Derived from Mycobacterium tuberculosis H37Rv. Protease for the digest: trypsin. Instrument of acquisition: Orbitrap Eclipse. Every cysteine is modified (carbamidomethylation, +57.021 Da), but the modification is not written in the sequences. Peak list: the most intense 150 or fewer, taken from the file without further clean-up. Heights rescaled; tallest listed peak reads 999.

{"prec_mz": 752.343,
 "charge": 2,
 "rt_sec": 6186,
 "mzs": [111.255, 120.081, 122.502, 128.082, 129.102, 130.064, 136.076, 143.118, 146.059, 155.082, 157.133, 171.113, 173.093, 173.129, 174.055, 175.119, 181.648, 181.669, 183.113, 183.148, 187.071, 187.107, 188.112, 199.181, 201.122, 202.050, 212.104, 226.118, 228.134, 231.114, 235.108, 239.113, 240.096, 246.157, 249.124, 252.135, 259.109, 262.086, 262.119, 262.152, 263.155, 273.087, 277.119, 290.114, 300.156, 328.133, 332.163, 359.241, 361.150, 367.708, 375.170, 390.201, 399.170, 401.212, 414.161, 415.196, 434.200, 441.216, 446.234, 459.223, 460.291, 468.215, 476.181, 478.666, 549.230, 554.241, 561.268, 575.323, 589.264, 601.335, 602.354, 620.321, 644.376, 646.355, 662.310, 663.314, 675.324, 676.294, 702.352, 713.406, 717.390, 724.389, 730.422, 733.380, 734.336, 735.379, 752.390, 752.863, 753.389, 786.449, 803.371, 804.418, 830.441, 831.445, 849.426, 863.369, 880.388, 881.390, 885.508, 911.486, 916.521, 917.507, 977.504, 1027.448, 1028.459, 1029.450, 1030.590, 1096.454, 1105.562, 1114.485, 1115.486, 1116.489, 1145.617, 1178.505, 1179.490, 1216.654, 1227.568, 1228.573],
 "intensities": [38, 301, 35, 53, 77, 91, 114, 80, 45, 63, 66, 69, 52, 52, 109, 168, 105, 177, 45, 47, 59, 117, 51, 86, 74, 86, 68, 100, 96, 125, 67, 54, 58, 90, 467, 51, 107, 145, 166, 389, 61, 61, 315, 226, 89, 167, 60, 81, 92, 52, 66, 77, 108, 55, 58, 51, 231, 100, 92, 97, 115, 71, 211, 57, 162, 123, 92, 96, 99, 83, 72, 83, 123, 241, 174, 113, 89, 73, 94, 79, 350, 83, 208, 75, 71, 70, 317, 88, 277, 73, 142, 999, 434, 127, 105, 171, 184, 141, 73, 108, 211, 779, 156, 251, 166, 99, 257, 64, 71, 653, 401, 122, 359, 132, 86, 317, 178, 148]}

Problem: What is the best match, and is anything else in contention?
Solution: EFLSFW(diox)LDGDSR
Certainty: 90%

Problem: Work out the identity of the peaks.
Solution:
175.119	y1
262.152	y2
434.200	y4
549.230	y5
662.310	y6
880.388	y7
1027.448	y8
1114.485	y9
1227.568	y10
277.119	b2
390.201	b3
259.109	b2-H2O
459.223	b4-H2O
249.124	a2
120.081	immonium F
263.155	y2 13C
663.314	y6 13C
881.390	y7 13C
1028.459	y8 13C
1115.486	y9 13C
1116.489	y9 13C2
1228.573	y10 13C

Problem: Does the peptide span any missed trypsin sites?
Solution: No, none.

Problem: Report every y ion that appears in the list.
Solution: y1, y2, y4, y5, y6, y7, y8, y9 and y10.

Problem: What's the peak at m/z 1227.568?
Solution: m/z 1227.568 is labelled y10, which refers to the last 10 residues (LSFWLDGDSR), charge 1+.